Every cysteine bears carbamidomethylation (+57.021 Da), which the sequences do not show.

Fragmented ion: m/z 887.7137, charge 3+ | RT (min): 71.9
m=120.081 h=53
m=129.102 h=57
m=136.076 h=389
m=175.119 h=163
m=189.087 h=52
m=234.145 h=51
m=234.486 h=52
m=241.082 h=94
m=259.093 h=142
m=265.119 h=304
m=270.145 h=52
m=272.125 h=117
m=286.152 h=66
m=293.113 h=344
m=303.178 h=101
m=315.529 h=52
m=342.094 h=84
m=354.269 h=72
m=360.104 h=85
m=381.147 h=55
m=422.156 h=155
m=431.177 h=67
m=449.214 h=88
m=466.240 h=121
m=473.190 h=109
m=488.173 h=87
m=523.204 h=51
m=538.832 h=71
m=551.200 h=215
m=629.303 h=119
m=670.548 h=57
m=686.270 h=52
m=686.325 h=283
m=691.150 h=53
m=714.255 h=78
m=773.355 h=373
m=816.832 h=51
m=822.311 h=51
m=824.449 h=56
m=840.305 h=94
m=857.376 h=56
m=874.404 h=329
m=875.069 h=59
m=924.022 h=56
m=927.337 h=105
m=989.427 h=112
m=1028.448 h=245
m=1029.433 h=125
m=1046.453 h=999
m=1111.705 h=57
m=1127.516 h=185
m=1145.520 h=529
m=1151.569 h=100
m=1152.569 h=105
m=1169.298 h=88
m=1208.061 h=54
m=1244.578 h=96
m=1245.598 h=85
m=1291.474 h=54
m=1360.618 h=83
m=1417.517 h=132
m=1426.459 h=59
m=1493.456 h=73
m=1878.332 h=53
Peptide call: YEEEYGSSLEDDVVGDTSGYYQR [very high, 99%]
Modifications: none
Molecular formula: C114H161N27O47
Calculated monoisotopic mass: 2660.1038 Da
Intensity explained: 78%
Bond coverage: 15 of 22
Order not fixed by the main ion series: Y1-E2, G6-D12
Interpreted peaks:
ion	m/z
imm. Y	136.076
y1	175.119
int TS	189.087
int EE-H2O	241.082
int EE	259.093
a2	265.119
int VGD	272.125
y2-NH3	286.152
b2	293.113
y2	303.178
int EDD-H2O	342.094
int EDD	360.104
b3	422.156
y3-NH3	449.214
y3	466.240
int LEDD	473.190
a4	523.204
b4	551.200
y4	629.303
a5	686.270
y5	686.325
b5	714.255
y6	773.355
b7-H2O	840.305
y7-NH3	857.376
y7	874.404
b8-H2O	927.337
y8	989.427
y9-H2O	1028.448
y9-NH3	1029.433
y9	1046.453
y10-H2O	1127.516
y10	1145.520
y11	1244.578
b12	1417.517

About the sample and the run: The sample under study is from Homo sapiens. Experimental condition: clinical group: histologically normal; time: adult; material: gallbladder; extract: basic reversed-phase peptide fractionation; method: basic reversed-phase fractionation, LTQ Orbitrap Elite; fraction: 19. MS2 fragmentation method: HCD.